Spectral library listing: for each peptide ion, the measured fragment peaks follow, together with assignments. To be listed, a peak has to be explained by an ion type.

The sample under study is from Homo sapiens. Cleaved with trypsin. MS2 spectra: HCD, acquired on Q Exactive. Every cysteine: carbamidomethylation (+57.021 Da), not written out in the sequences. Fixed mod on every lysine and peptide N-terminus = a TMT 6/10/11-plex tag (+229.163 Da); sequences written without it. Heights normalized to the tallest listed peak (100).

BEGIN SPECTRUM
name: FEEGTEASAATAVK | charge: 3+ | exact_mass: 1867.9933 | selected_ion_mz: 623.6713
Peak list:
120.081;7 "F immonium"
230.170;92 "intact tag"
350.731;5 "y5-H2O++"
376.275;100 "y1"
475.344;62 "y2"
506.280;16 "b2"
546.381;35 "y3"
635.323;13 "b3"
647.430;24 "y4"
692.343;15 "b4"
718.465;19 "y5"
765.392;5 "a5"
775.380;27 "b5-H2O"
793.393;36 "b5"
922.436;39 "b6"
993.464;7 "b7"
1062.491;25 "b8-H2O"
1080.504;14 "b8"
END SPECTRUM
Chance of being right: 99%

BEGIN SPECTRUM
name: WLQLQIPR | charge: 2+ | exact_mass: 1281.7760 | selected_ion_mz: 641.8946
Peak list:
158.092;9 "y1-NH3"
159.092;10 "W immonium"
175.119;24 "y1"
230.170;100 "intact tag"
242.150;22 "int(LQ)"
255.145;45 "y2-NH3"
272.172;37 "y2"
355.235;7 "int(LQL)"
370.209;11 "int(QLQ)"
388.255;16 "a1"
416.250;31 "b1"
483.294;7 "int(LQLQ)"
513.316;7 "y4"
529.334;33 "b2"
626.399;12 "y5"
657.393;62 "b3"
754.459;13 "y6"
770.476;35 "b4"
867.542;32 "y7"
870.544;10 "a5"
898.536;47 "b5"
1011.625;7 "b6"
END SPECTRUM
Chance of being right: 99%

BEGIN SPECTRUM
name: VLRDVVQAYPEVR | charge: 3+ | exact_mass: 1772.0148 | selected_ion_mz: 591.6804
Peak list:
136.076;41 "Y immonium"
158.092;18 "y1-NH3"
175.119;64 "y1"
227.103;29 "int(PE)"
230.170;37 "intact tag"
257.160;18 "y2-NH3"
274.187;100 "y2"
329.238;13 "b1"
357.229;51 "b4++"
442.323;12 "b2"
456.297;13 "b6++"
483.256;22 "y4-NH3"
500.282;30 "y4"
520.326;52 "b7++"
555.845;55 "b8++"
637.377;33 "b9++"
663.346;16 "y5"
696.426;52 "b4-NH3"
734.385;25 "y6"
750.424;11 "b11++"
750.926;14 "b11++ M+1"
795.493;21 "b5-NH3"
845.418;13 "y7-NH3"
862.440;19 "y7"
894.561;9 "b6-NH3"
961.513;9 "y8"
1082.689;12 "a8"
1110.687;12 "b8"
END SPECTRUM
Chance of being right: 99%